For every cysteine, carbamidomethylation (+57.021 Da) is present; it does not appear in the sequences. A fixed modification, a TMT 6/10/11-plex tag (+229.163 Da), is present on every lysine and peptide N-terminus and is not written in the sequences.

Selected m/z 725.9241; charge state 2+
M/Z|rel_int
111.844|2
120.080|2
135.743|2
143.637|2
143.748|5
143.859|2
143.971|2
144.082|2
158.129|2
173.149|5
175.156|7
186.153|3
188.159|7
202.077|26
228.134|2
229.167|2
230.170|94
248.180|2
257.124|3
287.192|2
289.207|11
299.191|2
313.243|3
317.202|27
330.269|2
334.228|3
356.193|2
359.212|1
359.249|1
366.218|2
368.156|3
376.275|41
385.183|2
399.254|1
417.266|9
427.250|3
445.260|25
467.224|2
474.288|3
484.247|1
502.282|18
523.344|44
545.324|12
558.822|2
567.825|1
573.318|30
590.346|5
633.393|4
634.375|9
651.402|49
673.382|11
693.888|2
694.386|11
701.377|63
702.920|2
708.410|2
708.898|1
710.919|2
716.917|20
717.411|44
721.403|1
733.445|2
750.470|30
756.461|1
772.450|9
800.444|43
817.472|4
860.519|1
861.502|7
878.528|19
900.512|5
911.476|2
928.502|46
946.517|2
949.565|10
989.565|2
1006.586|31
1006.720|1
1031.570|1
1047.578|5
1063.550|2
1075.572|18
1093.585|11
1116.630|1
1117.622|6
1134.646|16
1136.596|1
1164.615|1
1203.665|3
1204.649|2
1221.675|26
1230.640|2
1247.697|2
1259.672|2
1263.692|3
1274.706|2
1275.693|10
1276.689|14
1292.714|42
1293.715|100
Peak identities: y1 +K (376.275), y2 +F (523.344), y3 +Q (651.402), y4 +V (750.470), y5 +Q (878.528), y6 +A (949.565), y7 +G (1006.586), y8 +Q (1134.646), y8++ (567.825), b1 +S (317.202), b2 +Q (445.260), b3 +G (502.282), b4 +A (573.318), b5 +Q (701.377), b6 +V (800.444), b7 +Q (928.502), b8 +F (1075.572), y1-NH3 (359.249), y3-H2O (633.393), y3-NH3 (634.375), y4-NH3 (733.445), y5-NH3 (861.502), y7-NH3 (989.565), y8-NH3 (1117.622), b2-H2O (427.250), b7-NH3 (911.476), a1 (289.207), a2 (417.266), a3 (474.288), a4 (545.324), a5 (673.382), a6 (772.450), a7 (900.512), a8 (1047.578), p-H2O++ (716.917), p-NH3++ (717.411), internal-QV (228.134), internal-QGA (257.124), internal-QVQ (356.193), internal-QGAQ (385.183), imm F (120.080), whole tag (230.170)
First choice: SQGAQVQFK
Probability correct: 99%
Modified residues: only the fixed ones
Molecular formula: C59[13C]8H109N15[15N]2O18
Theoretical neutral mass: 1449.8346 Da
Precursor mass error: -0.6 ppm
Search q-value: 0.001
Precursor neutral mass: 1449.834 Da

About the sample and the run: The sample originates from Chryseobacterium sp. P567. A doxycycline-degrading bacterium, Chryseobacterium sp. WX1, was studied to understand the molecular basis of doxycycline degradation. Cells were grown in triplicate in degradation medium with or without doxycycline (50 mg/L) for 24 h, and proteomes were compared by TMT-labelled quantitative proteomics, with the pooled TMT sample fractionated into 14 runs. Experimental condition: strain: WX1; material: cells; time: 24 h; medium: doxycycline degradation medium. Protease: trypsin. Fragment spectra were generated by HCD and measured on Orbitrap Exploris 480.